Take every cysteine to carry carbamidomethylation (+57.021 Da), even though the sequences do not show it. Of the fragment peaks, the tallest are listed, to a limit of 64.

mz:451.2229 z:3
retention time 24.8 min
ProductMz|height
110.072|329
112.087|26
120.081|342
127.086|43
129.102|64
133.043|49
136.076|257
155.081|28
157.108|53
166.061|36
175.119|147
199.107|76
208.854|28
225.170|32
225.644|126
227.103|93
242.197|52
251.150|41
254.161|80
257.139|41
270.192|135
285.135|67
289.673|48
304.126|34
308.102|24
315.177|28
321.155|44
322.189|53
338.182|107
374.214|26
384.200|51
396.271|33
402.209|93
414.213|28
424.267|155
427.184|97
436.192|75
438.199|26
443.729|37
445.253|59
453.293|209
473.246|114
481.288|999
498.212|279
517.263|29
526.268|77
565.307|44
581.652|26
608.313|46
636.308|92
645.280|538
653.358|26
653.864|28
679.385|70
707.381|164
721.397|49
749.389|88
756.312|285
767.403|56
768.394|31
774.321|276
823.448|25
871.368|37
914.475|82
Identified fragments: 481.288 = b5; 645.280 = y4; 120.081 = imm. F; 756.312 = y5-18; 498.212 = y3; 774.321 = y5; 136.076 = imm. Y; 453.293 = a5; 707.381 = b7; 424.267 = b4; 175.119 = y1; 270.192 = b2; 338.182 = y2; 427.184 = y6-18^2; 227.103 = internal PE; 199.107 = internal PE-28; 436.192 = y6^2; 679.385 = a7; 157.108 = y1-18; 242.197 = a2; 133.043 = imm. C(cam); 289.673 = b6^2; 321.155 = y2-17; 127.086 = b2-17^2; 871.368 = y6; 396.271 = a4; 155.081 = internal PG; 112.087 = imm. R-17; 438.199 = internal PGGPE
Match: RIPGGPEFCYR - 0.99
Modifications: only the fixed ones
Molecular formula: C60H90N18O16S
Precursor mass error: -2.5 ppm
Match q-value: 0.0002
From protein: Uncharacterized protein (pdam_00002946, A0A3M6U8U5)
Location: 143-153
Neutral mass: 1350.647 Da
Residues whose order the peaks leave open: R1-I2, P3-G4
Probable second peptide in the scan: RASSAYIHFTTDFRK (4+, m/z 450.73): 315.177 = b3; 402.209 = b4; 473.246 = b5; 565.307 = y4; 636.308 = b6; 749.389 = b7; 767.403 = y6; 914.475 = y7

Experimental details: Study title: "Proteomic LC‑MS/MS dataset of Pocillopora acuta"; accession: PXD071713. The sample was prepared from Pocillopora acuta. Proteins were cut into peptides with trypsin. MS/MS on Q Exactive HF, fragmentation by HCD.